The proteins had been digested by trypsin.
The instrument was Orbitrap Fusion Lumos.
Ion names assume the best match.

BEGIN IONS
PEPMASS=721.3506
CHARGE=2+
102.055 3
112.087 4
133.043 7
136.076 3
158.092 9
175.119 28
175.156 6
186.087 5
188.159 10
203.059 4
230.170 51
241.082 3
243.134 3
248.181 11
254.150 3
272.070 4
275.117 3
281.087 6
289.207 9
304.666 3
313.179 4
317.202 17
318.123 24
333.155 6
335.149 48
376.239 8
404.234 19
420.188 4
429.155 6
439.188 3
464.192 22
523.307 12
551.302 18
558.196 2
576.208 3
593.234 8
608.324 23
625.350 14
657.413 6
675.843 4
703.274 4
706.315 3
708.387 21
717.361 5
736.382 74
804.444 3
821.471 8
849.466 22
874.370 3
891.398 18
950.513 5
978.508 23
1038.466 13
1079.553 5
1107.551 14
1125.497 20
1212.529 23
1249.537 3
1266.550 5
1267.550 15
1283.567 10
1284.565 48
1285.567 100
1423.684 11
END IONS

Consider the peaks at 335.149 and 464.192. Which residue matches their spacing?
The interval measures 129.043 and matches glutamate (E), residue mass 129.043.

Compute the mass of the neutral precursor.
Computed: 1440.687 Da. Method: (m/z − 1.00728) × 2.

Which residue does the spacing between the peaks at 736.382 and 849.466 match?
The residue mass of leucine or isoleucine (L/I) is 113.084, which matches the gap of 113.084.

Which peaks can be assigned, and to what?
102.06 is E immonium | 112.09 is R-NH3 immonium | 133.04 is C(cam) immonium | 158.09 is y(1)-NH3 | 175.12 is y(1) | 186.09 is int GQ | 230.17 is whole tag | 243.13 is int IE | 289.21 is a(1) | 317.20 is b(1) | 318.12 is y(2)-NH3 | 333.16 is int FGQ | 335.15 is y(2) | 376.24 is a(2) | 404.23 is b(2) | 420.19 is int SFGQ | 464.19 is y(3) | 523.31 is a(3) | 551.30 is b(3) | 576.21 is y(4)-NH3 | 593.23 is y(4) | 608.32 is b(4) | 706.32 is y(5) | 708.39 is a(5) | 736.38 is b(5) | 821.47 is a(6) | 849.47 is b(6) | 874.37 is y(7)-NH3 | 891.40 is y(7) | 950.51 is a(7) | 978.51 is b(7) | 1038.47 is y(8) | 1079.55 is a(8) | 1107.55 is b(8) | 1125.50 is y(9)

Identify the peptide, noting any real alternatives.
[+229.1629]-SSFGQIEEC[+57.0215]R (high)

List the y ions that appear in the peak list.
y1, y2, y3, y4, y5, y7, y8 and y9.

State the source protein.
CUGBP Elav-like family member 1 (Celf1, P28659), residues 129 to 138.

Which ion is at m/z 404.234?
The peak at m/z 404.234 comes from b(2), that is, the first 2 residues (SS), charge 1+.